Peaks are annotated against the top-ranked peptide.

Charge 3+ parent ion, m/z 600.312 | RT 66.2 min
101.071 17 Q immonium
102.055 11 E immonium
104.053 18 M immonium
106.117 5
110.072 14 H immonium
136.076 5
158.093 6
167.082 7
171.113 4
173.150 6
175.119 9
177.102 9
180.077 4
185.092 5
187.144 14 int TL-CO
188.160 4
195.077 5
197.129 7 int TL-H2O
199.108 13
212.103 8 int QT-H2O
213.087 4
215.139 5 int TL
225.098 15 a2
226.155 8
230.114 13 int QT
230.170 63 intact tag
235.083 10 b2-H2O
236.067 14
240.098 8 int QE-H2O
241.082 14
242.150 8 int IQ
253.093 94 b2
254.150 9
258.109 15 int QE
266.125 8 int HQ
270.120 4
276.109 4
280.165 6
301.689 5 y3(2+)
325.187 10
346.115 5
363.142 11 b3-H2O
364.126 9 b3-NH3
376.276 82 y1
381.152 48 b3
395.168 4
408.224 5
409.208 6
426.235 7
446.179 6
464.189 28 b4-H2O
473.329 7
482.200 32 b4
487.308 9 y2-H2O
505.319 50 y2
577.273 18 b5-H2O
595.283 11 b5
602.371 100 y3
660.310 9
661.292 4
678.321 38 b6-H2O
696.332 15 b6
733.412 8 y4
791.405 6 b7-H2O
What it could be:
1. DHQTLTIQEMPEK[TMT6plex], confident
PTMs: a TMT 6/10/11-plex tag on K13
Chemical formula: C74[13C]4H128N19[15N]O26S
Cleavages seen: 9 of 12
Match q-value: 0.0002
Neutral mass: 1797.914 Da
Order taken from the database: D1-H2, I7-E9

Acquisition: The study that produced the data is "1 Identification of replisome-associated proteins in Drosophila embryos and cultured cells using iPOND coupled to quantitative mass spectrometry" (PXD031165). Derived from Drosophila melanogaster. Sample conditions: material: whole embryos; time: 3-5 h after egg laying (post-MZT); extract: iPOND streptavidin pull-down of EdU-labelled nascent chromatin; multiplexed conditions: EdU pulse and thymidine chase replicates. Protease for the digest: trypsin. Dissociation method: HCD.